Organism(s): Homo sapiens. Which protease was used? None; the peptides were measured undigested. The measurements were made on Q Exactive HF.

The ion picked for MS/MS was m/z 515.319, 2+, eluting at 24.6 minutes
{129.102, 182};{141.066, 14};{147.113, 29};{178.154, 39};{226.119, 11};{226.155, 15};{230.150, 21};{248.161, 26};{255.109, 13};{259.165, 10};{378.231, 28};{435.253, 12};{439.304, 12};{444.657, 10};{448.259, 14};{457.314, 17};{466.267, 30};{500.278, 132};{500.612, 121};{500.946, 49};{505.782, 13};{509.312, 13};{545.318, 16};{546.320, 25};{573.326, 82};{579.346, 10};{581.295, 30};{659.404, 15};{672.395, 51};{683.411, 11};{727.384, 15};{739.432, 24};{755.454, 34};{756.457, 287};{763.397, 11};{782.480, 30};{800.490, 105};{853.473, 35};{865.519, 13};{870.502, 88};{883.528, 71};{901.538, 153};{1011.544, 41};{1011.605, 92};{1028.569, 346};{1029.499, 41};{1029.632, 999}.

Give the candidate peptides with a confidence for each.
1. KTKVPEVTK (firm, 99%)

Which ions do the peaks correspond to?
m/z 147.113: y1
m/z 248.161: y2
m/z 573.326: y5
m/z 672.395: y6
m/z 800.490: y7
m/z 901.538: y8
m/z 230.150: b2
m/z 457.314: b4
m/z 683.411: b6
m/z 782.480: b7
m/z 883.528: b8
m/z 129.102: y1-18
m/z 439.304: b4-18
m/z 865.519: b8-18
m/z 1029.632: parent